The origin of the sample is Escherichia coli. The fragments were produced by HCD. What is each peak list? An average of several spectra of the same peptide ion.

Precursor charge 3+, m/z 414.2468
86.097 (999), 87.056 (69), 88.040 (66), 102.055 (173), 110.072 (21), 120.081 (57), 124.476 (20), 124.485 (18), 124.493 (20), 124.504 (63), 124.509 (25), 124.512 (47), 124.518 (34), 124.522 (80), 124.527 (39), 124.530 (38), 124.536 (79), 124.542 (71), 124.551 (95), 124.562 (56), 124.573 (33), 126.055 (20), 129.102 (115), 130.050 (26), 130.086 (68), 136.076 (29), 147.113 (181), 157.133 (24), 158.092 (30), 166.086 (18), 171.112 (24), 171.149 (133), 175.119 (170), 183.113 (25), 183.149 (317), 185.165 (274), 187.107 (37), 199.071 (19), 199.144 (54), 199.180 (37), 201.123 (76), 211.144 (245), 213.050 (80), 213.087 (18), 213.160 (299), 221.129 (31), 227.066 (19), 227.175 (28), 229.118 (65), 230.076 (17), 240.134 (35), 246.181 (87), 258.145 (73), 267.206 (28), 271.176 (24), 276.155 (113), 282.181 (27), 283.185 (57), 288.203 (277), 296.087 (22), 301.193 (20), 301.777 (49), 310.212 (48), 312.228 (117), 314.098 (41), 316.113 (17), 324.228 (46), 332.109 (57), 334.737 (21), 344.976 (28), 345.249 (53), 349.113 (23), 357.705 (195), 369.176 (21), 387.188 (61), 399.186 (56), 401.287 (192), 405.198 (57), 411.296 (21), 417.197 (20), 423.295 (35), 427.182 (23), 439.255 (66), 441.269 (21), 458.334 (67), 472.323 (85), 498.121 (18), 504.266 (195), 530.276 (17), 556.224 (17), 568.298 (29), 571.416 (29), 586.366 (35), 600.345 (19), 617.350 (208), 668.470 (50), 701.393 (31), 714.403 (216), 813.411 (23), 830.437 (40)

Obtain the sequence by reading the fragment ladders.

Precursor m/z 414.2468, charge 3+, neutral mass 1239.719 Da.

y series read C-terminus first; origin at water plus a proton (19.018):
y1 175.119: +156.101 = R
y2 288.203: +113.084 = L/I
y3 401.287: +113.084 = L/I
y4 472.323: +71.036 = A
y5 586.366: +114.043 = N
y6 701.393: +115.027 = D
y7 830.437: +129.044 = E
Whole peptide (MH+) minus the last y ion: 410.29 = a stretch of undetermined residues

b ladder, starting at 1.007 for a proton, read from the N-terminus:
b2 213.160: +212.153 = a gap that may be L/I + V (this step gives no order)
b3 312.228: +99.068 = V
b4 411.296: +99.068 = V

These singly charged ions give only part of the sequence: {212.153}VVEDNALLR. L = Leu or Ile.

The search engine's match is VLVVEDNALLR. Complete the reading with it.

VL weighs 212.152, for the gap of 212.153.
Whole peptide: calculated 1239.719 Da, measured 1239.719.

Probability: 99%
Assignments: imm. L/I (86.097) | imm. N (87.056) | imm. D (88.040) | imm. E (102.055) | y_1-NH3+ (158.092) | y_1+ (175.119) | a_2+ (185.165) | b_2+ (213.160) | y_2-NH3+ (271.176) | y_2+ (288.203) | b_3+ (312.228) | y_3+ (401.287) | b_4+ (411.296) | LVVE internal (441.269) | y_4+ (472.323) | y_5+ (586.366) | y_6+ (701.393) | y_7-NH3+ (813.411) | y_7+ (830.437)